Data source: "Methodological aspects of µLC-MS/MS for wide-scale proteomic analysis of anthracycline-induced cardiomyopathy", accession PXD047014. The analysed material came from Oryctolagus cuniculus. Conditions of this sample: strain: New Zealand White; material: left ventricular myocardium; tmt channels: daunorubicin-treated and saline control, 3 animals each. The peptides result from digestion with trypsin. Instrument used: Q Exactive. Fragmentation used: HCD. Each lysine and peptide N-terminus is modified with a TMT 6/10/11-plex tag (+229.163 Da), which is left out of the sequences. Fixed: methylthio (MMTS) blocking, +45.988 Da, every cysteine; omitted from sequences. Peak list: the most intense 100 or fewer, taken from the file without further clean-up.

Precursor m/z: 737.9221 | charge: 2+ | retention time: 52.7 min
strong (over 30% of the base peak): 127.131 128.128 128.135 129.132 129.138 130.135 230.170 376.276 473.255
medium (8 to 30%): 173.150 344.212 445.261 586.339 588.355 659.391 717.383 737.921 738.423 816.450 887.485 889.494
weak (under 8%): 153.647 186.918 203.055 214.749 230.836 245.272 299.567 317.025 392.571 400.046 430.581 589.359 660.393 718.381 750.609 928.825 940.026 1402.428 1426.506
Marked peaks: y(1) (376.276), y(3) (588.355), y(4) (659.391), y(6) (889.494), b(1) (344.212), b(2) (473.255), b(3) (586.339), b(4) (717.383), b(5) (816.450), b(6) (887.485), precursor^2 (737.921), intact tag (230.170), reporter ion (127.131), reporter ion (128.128), reporter ion (128.135), reporter ion (129.132), reporter ion (129.138), reporter ion (130.135), y(3) iso1 (589.359), y(4) iso1 (660.393), b(4) iso1 (718.381), precursor^2 iso1 (738.423)
First choice: NEIMVAPDK [0.99]
Modified residues: only the fixed ones
Molecular formula: C59[13C]8H113N13[15N]2O19S
Error: +2.0 ppm
Explained intensity: 89%
Cleavages seen: 7 of 8
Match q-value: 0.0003